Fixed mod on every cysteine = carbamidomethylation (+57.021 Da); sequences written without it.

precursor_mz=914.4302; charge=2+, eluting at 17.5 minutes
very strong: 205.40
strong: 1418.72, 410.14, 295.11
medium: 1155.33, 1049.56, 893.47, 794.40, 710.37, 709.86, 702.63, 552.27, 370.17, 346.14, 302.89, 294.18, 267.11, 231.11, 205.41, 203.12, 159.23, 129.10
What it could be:
#1 M(ox)FDPSGQGVVNKEEFK	0.90
Precursor mass error: -2.8 ppm | Share of listed intensity explained: 57% | Backbone bonds with an ion: 7 of 15 | Protein: Myosin regulatory light chain 2, atrial isoform (Myl7, Q9QVP4) | Organism: Mus musculus | Observed mass: 1826.846 Da | Residues whose order the peaks leave open: M1-F2, P4-Q7, G8-V9, N11-K12, F15-K16
Assignments: [(294.18, "y2"), (552.27, "y4"), (794.40, "y6"), (893.47, "y7"), (1049.56, "y9"), (1418.72, "y13"), (709.86, "y13²⁺"), (295.11, "b2"), (410.14, "b3"), (129.10, "y1-H2O"), (231.11, "b2-CH4SO"), (346.14, "b3-CH4SO"), (267.11, "a2"), (370.17, "internal-PSGQ"), (710.37, "y13²⁺ iso1")]

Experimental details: organism=Mus musculus. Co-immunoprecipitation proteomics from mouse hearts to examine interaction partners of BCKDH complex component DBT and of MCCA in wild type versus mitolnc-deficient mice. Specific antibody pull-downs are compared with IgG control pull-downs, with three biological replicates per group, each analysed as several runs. Proteins were digested with trypsin. For these measurements the instrument was Q Exactive and fragmentation was done by HCD.